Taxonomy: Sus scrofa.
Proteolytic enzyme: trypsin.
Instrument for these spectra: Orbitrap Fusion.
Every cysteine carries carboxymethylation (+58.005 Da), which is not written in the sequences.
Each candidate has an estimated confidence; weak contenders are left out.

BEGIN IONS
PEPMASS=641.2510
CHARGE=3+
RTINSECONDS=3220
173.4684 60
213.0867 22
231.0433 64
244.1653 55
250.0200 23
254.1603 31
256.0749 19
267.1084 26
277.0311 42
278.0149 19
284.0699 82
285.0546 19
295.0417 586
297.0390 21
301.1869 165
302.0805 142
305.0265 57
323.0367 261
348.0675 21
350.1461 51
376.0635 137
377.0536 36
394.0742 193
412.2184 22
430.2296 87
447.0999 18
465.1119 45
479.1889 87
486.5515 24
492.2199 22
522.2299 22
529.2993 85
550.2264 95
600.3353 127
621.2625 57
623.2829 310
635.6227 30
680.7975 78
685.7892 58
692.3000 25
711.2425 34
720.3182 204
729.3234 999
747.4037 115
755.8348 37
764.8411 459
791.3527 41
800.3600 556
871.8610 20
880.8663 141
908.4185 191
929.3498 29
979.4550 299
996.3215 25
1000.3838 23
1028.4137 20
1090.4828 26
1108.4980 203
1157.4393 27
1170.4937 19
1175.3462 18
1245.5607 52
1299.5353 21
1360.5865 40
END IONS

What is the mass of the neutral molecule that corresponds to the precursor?
From (m/z − 1.00728) × 3 we get 1920.731 Da.

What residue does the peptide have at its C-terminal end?
Lysine, symbol K.

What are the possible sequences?
CCAAPDHEACFAVEGPK - 99%

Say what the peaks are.
int. PD 213.0867; y2 244.1653; int. HE 267.1084; a2 295.0417; y3 301.1869; b2-H2O 305.0265; b2 323.0367; int. PDH 350.1461; b3-H2O 376.0635; b3 394.0742; y4-H2O 412.2184; y4 430.2296; b4-H2O 447.0999; b4 465.1119; int. PDHE 479.1889; y5 529.2993; int. PDHEA 550.2264; y6 600.3353; y11 2+ 623.2829; y12 2+ 680.7975; int. PDHEAC 711.2425; y13-H2O 2+ 720.3182; y13 2+ 729.3234; y7 747.4037; y14-H2O 2+ 755.8348; y14 2+ 764.8411; y15-H2O 2+ 791.3527; y15 2+ 800.3600; y16-H2O 2+ 871.8610; y16 2+ 880.8663; y8 908.4185; y9 979.4550; b9-H2O 996.3215; y10-H2O 1090.4828; y10 1108.4980; b10 1175.3462; y11 1245.5607; y12 1360.5865